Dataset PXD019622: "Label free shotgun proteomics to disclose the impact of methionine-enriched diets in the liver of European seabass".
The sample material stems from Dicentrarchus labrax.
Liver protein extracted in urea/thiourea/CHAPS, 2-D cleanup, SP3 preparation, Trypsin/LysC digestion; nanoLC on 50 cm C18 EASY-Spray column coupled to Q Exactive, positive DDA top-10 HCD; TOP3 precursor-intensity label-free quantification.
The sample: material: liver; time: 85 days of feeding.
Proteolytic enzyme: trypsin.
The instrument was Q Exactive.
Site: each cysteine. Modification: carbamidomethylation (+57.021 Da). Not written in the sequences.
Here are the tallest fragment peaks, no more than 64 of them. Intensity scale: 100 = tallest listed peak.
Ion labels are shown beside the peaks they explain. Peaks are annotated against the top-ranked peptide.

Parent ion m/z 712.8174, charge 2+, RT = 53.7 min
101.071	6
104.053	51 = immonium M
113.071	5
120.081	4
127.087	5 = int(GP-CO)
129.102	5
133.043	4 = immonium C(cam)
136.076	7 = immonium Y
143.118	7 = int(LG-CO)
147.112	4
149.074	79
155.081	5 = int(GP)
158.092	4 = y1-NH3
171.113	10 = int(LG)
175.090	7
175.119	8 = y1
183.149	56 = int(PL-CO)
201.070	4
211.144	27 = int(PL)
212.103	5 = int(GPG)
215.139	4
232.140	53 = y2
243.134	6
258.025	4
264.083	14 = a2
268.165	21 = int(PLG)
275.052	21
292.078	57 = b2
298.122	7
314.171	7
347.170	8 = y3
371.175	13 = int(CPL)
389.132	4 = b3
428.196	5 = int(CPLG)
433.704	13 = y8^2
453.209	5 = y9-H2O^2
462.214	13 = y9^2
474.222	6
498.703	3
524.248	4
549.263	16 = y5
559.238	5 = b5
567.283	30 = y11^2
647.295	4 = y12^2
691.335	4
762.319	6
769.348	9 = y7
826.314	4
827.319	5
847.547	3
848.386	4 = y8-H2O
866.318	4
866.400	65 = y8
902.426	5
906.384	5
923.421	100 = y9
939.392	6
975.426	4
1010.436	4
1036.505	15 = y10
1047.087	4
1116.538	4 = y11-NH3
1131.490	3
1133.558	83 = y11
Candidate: MCPLGPGYTTDGR, probability 99%
Modifications: only the fixed ones; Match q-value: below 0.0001